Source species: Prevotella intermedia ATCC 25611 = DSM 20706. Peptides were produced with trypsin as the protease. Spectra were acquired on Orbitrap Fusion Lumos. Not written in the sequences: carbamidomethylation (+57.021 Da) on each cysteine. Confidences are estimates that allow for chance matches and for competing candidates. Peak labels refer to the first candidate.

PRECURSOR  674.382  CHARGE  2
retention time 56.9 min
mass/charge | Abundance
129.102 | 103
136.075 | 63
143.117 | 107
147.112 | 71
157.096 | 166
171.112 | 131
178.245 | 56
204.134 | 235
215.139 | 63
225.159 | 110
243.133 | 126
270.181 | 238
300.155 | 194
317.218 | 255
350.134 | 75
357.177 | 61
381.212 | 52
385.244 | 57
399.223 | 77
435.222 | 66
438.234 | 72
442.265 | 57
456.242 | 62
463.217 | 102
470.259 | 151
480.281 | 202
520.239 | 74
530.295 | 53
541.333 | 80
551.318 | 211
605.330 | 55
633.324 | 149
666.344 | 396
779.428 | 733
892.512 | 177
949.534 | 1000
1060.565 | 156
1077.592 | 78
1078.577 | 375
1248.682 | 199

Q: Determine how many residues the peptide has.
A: A total of 13 residues.

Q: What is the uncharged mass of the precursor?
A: With 1.00728 as the proton mass, (m/z − 1.00728) × 2 = 1346.749 Da.

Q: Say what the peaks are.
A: 147.112 [y1]; 204.134 [y2]; 317.218 [y3]; 480.281 [y4]; 551.318 [y5]; 666.344 [y6]; 779.428 [y7]; 892.512 [y8]; 949.534 [y9]; 1078.577 [y10]; 1248.682 [y12]; 157.096 [b2]; 270.181 [b3]; 399.223 [b4]; 456.242 [b5]; 1060.565 [y10-H2O]; 381.212 [b4-H2O]; 438.234 [b5-H2O]; 129.102 [a2]; 143.117 [internal GL-CO]; 171.112 [internal GL]; 215.139 [internal LQ(deam)-CO]; 243.133 [internal LQ(deam)]; 300.155 [internal GLQ(deam)]; 350.134 [internal DAY]; 357.177 [internal GLQ(deam)G]; 463.217 [internal IDAY]; 136.075 [imm. Y]

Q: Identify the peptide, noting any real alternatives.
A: VGLQ(deam)GIIDAYLGK - 99%

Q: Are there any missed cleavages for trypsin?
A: No.

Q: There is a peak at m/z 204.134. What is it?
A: m/z 204.134: y2, the last 2 residues (GK), charge 1+.

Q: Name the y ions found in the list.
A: y1, y2, y3, y4, y5, y6, y7, y8, y9, y10 and y12.

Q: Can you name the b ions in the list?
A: b2, b3, b4 and b5.